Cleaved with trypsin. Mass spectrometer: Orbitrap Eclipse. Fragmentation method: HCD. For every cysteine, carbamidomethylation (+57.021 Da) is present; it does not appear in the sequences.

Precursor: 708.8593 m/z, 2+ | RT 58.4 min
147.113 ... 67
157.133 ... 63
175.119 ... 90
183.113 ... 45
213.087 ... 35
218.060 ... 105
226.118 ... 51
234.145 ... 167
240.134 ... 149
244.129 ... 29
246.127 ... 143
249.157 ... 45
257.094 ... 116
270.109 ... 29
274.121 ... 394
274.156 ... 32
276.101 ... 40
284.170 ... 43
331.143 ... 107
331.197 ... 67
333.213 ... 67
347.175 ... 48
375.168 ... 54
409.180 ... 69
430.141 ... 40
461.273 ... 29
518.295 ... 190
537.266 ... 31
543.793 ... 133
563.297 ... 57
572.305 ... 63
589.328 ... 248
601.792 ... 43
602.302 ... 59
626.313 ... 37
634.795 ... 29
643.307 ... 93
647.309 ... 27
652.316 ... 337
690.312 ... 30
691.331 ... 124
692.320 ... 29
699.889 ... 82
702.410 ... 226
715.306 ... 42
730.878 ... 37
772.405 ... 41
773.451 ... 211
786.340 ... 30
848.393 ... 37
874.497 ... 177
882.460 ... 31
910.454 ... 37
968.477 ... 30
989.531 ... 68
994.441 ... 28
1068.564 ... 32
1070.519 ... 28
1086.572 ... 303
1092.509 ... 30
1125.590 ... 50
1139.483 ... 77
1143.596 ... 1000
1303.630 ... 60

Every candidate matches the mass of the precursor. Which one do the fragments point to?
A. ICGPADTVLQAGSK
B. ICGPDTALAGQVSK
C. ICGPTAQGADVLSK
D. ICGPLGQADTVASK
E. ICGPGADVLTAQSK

Pick B, ICGPDTALAGQVSK. Ion types: b and y; matched: 13 for A, 19 for B, 11 for C, 11 for D and 11 for E.

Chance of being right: 99%
Interpreted peaks: {"147.113": "y1 +K", "234.145": "y2 +S", "333.213": "y3 +V", "461.273": "y4 +Q", "518.295": "y5 +G", "589.328": "y6 +A", "702.410": "y7 +L", "773.451": "y8 +A", "874.497": "y9 +T", "989.531": "y10 +D", "1086.572": "y11 +P", "543.793": "y11^2+", "1143.596": "y12 +G", "572.305": "y12^2+", "1303.630": "y13 +C", "652.316": "y13^2+", "274.121": "b2 +IC", "331.143": "b3 +G", "715.306": "b7", "1068.564": "y11-H2O", "1125.590": "y12-H2O", "563.297": "y12-H2O^2+", "643.307": "y13-H2O^2+", "246.127": "a2", "213.087": "internal PD", "218.060": "internal CG", "270.109": "internal GPD", "430.141": "internal CGPD"}